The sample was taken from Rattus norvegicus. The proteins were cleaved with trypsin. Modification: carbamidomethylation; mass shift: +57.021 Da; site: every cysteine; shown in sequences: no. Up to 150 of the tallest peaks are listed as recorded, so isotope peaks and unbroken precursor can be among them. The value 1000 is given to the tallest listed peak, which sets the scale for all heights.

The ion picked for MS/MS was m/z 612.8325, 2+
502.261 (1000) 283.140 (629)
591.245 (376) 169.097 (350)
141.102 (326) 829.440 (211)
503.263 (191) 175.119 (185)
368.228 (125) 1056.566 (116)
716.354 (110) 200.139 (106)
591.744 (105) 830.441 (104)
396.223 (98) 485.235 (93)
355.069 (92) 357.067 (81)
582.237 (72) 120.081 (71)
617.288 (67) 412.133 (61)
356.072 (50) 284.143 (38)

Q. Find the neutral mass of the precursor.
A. 1223.650 Da, found by subtracting 1.00728 from the m/z and multiplying the difference by 2.

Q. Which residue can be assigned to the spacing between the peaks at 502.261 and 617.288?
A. The gap comes to 115.027. The residue that fits is aspartate (D), residue mass 115.027.

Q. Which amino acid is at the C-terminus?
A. That is arginine (R).

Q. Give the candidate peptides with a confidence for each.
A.
* PANILVDPTER | confident, 99%

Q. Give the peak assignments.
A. 175.119 y1+ +R, 502.261 y4+ +PTE, 617.288 y5+ +D, 716.354 y6+ +V, 829.440 y7+ +L, 1056.566 y9+ +NI, 169.097 b2+ +PA, 283.140 b3+ +N, 396.223 b4+ +I, 485.235 y4-NH3+, 141.102 a2+, 368.228 a4+, 284.143 b3+ M+1, 503.263 y4+ M+1, 830.441 y7+ M+1

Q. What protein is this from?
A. Pro-epidermal growth factor (Egf, P07522), residues 161 to 171.

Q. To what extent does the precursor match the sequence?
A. The calculated m/z comes out at 612.8328, for an error of -0.5 ppm.

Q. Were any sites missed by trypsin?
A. It has none.